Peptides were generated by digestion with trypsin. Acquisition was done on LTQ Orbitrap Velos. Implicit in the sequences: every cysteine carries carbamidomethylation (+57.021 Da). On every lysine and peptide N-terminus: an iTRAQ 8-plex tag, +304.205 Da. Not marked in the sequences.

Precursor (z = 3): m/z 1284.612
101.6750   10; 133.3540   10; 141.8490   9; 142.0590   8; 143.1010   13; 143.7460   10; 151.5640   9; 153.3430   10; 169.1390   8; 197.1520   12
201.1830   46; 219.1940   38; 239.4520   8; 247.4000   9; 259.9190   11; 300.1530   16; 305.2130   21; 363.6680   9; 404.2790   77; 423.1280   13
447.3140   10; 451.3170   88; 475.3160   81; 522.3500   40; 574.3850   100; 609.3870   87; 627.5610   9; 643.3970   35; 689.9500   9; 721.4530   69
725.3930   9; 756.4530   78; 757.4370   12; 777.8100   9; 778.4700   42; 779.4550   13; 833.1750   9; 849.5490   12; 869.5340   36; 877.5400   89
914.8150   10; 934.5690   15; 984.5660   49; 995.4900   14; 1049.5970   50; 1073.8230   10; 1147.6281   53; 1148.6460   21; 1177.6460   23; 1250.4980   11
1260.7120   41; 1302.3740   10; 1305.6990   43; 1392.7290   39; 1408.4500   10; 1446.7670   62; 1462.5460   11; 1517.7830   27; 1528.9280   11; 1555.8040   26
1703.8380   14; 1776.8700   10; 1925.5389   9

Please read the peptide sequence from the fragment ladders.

Precursor at m/z 1284.612 and 3+, hence neutral mass 3850.814 Da.

Reading the y ions from the C-terminus, with water plus a proton (19.018) as the start:
y1 451.3170: +432.2992 = K(+304.21)
y2 522.3500: +71.0330 = A
y3 609.3870: +87.0370 = S
y4 756.4530: +147.0660 = F
y5 869.5340: +113.0810 = L/I
y6 984.5660: +115.0320 = D
y7 1147.6281: +163.0621 = Y
y8 1260.7120: +113.0839 = L/I
y10 1446.7670: +186.0550 = a gap (could be A + D, or E + G, in either order)
Difference between MH+ and the last y ion: 2405.05 = an unread stretch

The b ions, taken from the N-terminus, build up from a proton (1.007):
b1 404.2790: +403.2717 = V with the terminal +304.21
b2 475.3160: +71.0370 = A
b3 574.3850: +99.0690 = V
b4 721.4530: +147.0680 = F
b5 778.4700: +57.0170 = G
b6 877.5400: +99.0700 = V
b7 934.5690: +57.0290 = G
b8 1049.5970: +115.0280 = D
b9 1177.6460: +128.0490 = Q
b10 1305.6990: +128.0530 = Q
b11 1392.7290: +87.0300 = S
b12 1555.8040: +163.0750 = Y

From b 1555.8040, y 1446.7670 and the neutral mass: 850.26 = an unread stretch

Reading, N- to C-terminus: VAVFGVGDQQSY(850.26 Da)(186.0550 Da)LYDLFSAK (unresolved stretches are given as masses). L is written for L/I.

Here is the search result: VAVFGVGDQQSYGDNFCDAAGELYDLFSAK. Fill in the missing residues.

850.26: GDNFC(+57.02)DAA, 850.292 by calculation
186.0550: GE, 186.064 by calculation
Total: 3850.861 Da calculated, 3850.814 Da from the precursor.

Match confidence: probable
Peak identities: 574.39 is b3 | 877.54 is b6 | 451.32 is y1 | 609.39 is y3 | 475.32 is b2 | 756.45 is y4 | 404.28 is b1 | 721.45 is b4 | 1446.77 is y10 | 1147.63 is y7 | 1049.60 is b8 | 984.57 is y6 | 1305.70 is b10 | 778.47 is b5 | 1260.71 is y8 | 522.35 is y2 | 1392.73 is b11 | 869.53 is y5 | 1555.80 is b12 | 1177.65 is b9 | 305.21 is whole tag | 300.15 is GEL internal | 934.57 is b7 | 849.55 is a6